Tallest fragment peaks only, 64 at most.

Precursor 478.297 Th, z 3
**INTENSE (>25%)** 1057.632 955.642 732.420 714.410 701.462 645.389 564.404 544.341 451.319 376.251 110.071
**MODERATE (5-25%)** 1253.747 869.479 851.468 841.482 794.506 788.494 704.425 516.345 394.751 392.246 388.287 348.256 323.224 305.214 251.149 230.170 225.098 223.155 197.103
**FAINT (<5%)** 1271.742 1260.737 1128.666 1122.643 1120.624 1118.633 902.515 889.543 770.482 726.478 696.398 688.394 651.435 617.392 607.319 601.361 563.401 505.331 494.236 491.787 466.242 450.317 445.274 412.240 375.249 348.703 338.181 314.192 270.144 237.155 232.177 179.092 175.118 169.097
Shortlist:
1. (+304.21)-APATSHLK(+304.21), probability 99%
Monoisotopic mass: 1431.8695 Da | Explained intensity: 77% | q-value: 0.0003 | Protein: Microtubule-associated protein (Map4, A0A0G2JFH2) | Neutral mass: 1431.869 Da | Residues whose order the peaks leave open: P2-A3
Peaks accounted for:
m/z 451.319: y1 +K(+304.21)
m/z 564.404: y2 +L
m/z 701.462: y3 +H
m/z 788.494: y4 +S
m/z 394.751: y4^2+
m/z 889.543: y5 +T
m/z 445.274: y5^2+
m/z 1057.632: y7 +PA
m/z 376.251: b1 +(+304.21)-A
m/z 544.341: b3 +PA
m/z 645.389: b4 +T
m/z 732.420: b5 +S
m/z 869.479: b6 +H
m/z 491.787: b7^2+ +L
m/z 770.482: y4-18
m/z 714.410: b5-18
m/z 851.468: b6-18
m/z 348.256: a1
m/z 516.345: a3
m/z 617.392: a4
m/z 704.425: a5
m/z 841.482: a6
m/z 169.097: PA internal
m/z 197.103: SH-28 internal
m/z 223.155: HL-28 internal
m/z 225.098: SH internal
m/z 251.149: HL internal
m/z 270.144: PAT internal
m/z 338.181: SHL internal
m/z 494.236: PATSH internal
m/z 607.319: PATSHL internal
m/z 110.071: Imm-H
m/z 305.214: intact tag

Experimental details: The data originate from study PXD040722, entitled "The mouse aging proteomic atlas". Material from Mus musculus was analysed. Conditions of this sample: strain: C57BL/6J; genotype: wild type; mixed in run: ages 6, 15, 24 and 30 months. Digestion was done with trypsin. Measurements were performed with Orbitrap Fusion Lumos as the instrument.